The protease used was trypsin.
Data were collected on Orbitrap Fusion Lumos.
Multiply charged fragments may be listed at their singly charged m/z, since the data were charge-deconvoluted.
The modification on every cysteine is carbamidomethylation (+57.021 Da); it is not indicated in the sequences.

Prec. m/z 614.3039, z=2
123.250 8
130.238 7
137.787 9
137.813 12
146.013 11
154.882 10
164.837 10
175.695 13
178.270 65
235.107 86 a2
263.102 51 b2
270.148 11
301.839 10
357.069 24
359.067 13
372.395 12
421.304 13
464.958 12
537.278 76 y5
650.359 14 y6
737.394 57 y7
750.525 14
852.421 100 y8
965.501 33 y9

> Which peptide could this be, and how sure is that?
DFLDSLGFSAR
How sure: confident, 99%

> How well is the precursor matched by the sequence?
The m/z calculates to 614.3039, so the error is +0.1 ppm.

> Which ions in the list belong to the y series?
y5, y6, y7, y8 and y9.

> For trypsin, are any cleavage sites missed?
No missed sites.

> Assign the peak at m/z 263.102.
Identity of m/z 263.102: b2 - the first 2 residues (DF), charge 1+.